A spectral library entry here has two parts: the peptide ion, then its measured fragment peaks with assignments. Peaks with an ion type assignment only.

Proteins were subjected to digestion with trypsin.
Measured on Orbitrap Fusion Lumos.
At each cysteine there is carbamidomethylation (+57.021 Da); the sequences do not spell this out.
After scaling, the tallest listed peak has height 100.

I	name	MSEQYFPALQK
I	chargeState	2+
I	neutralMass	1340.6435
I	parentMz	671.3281
101.070 = 7 <Imm-Q>
102.054 = 6 <Imm-E>
104.053 = 14 <Imm-M>
120.080 = 15 <Imm-F>
129.102 = 9 <y1-H2O>
130.086 = 4 <y1-NH3>
136.076 = 8 <Imm-Y>
147.113 = 11 <y1>
169.096 = 6 <int PA>
189.087 = 5 <int SE-CO>
191.085 = 12 <a2>
199.071 = 4 <int SE-H2O>
201.069 = 11 <b2-H2O>
217.081 = 13 <int SE>
219.079 = 12 <b2>
240.097 = 12 <int EQ-H2O>
242.150 = 3 <int LQ>
257.159 = 6 <y2-H2O>
258.109 = 8 <int EQ>
258.144 = 8 <y2-NH3>
275.171 = 9 <y2>
278.676 = 3 <y5++>
282.179 = 12 <int PAL>
292.127 = 3 <int QY>
316.162 = 3 <int FPA>
330.110 = 16 <b3-H2O>
345.138 = 9 <int SEQ>
348.121 = 5 <b3>
388.254 = 13 <y3>
410.237 = 10 <int PALQ>
429.247 = 3 <int FPAL>
459.291 = 8 <y4>
476.180 = 5 <b4>
508.201 = 3 <int SEQY>
556.345 = 100 <y5>
703.415 = 51 <y6>
866.474 = 46 <y7>
977.506 = 21 <y8-NH3>
994.534 = 18 <y8>
1210.604 = 12 <y10>
Estimated probability: 0.99

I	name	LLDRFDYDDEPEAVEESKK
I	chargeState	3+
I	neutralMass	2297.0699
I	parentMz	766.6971
102.055 = 10 <Imm-E>
120.080 = 4 <Imm-F>
129.102 = 19 <y1-H2O>
130.086 = 4 <y1-NH3>
136.076 = 8 <Imm-Y>
143.117 = 2 <int AV-CO>
147.113 = 10 <y1>
171.112 = 3 <int AV>
199.107 = 13 <int EP-CO>
199.180 = 12 <a2>
209.091 = 2 <int EP-H2O>
216.134 = 8 <int SK>
227.102 = 17 <int EP>
227.175 = 4 <b2>
231.061 = 4 <int DD>
245.076 = 2 <int DE>
259.093 = 3 <int EE>
275.206 = 3 <y2>
279.098 = 2 <int DY>
298.139 = 11 <int PEA>
342.128 = 2 <int DEP>
362.240 = 11 <y3>
397.209 = 4 <int PEAV>
429.196 = 3 <int EAVE>
473.271 = 4 <y4-H2O>
491.283 = 8 <y4>
498.307 = 3 <b4>
564.279 = 3 <y10-H2O++>
602.307 = 4 <y5-H2O>
620.326 = 20 <y5>
655.290 = 4 <int PEAVEE>
719.392 = 18 <y6>
760.403 = 28 <b6>
790.428 = 39 <y7>
901.462 = 6 <y8-H2O>
919.474 = 27 <y8>
923.456 = 10 <b7>
1016.523 = 100 <y9>
1038.488 = 26 <b8>
1153.512 = 83 <b9>
1254.554 = 16 <a10>
1282.556 = 64 <b10>
Estimated probability: 0.99

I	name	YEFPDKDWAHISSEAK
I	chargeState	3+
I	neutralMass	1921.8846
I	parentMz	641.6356
110.071 = 12 <Imm-H>
120.081 = 24 <Imm-F>
129.102 = 21 <y1-H2O>
130.086 = 10 <y1-NH3>
136.076 = 54 <Imm-Y>
147.113 = 14 <y1>
159.091 = 3 <Imm-W>
185.091 = 3 <int PD-CO>
200.138 = 3 <y2-H2O>
201.123 = 4 <y2-NH3>
213.087 = 5 <int PD>
218.150 = 25 <y2>
265.118 = 64 <a2>
293.113 = 71 <b2>
329.180 = 3 <y3-H2O>
338.182 = 4 <int HIS>
341.180 = 7 <int PDK>
434.224 = 5 <y4>
440.185 = 4 <b3>
456.209 = 11 <int PDKD>
503.244 = 3 <y5-H2O>
521.256 = 27 <y5>
544.268 = 11 <y14+++>
634.344 = 22 <y6>
713.321 = 8 <int PDKDWA>
771.398 = 31 <y7>
842.439 = 10 <y8>
844.871 = 3 <b14-NH3++>
895.376 = 3 <b7>
1028.514 = 21 <y9>
1143.538 = 15 <y10>
1152.514 = 4 <b9>
1271.636 = 23 <y11>
1289.565 = 8 <b10>
1386.661 = 21 <y12>
1465.705 = 10 <y13-H2O>
1483.712 = 100 <y13>
1612.770 = 6 <y14-H2O>
1630.783 = 34 <y14>
1759.817 = 5 <y15>
Estimated probability: 0.99

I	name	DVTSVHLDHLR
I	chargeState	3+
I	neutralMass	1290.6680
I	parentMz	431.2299
110.071 = 25 <Imm-H>
161.092 = 4 <int TS-CO>
171.076 = 2 <int TS-H2O>
175.118 = 15 <y1>
187.107 = 100 <a2>
189.086 = 6 <int TS>
201.123 = 2 <int VT>
213.137 = 2 <y3++>
215.102 = 9 <b2>
223.155 = 5 <int HL-CO>
237.135 = 5 <int VH>
251.150 = 4 <int HL>
271.179 = 2 <y2-NH3>
288.204 = 3 <y2>
324.167 = 2 <int SVH>
366.178 = 5 <int HLD>
387.205 = 2 <y6-NH3++>
408.237 = 2 <y3-NH3>
425.210 = 4 <b8-H2O++>
425.263 = 28 <y3>
522.274 = 1 <y4-H2O>
523.263 = 2 <y4-NH3>
540.288 = 30 <y4>
636.340 = 2 <y5-NH3>
653.373 = 46 <y5>
790.430 = 98 <y6>
889.497 = 13 <y7>
976.528 = 13 <y8>
1077.579 = 29 <y9>
Estimated probability: 0.99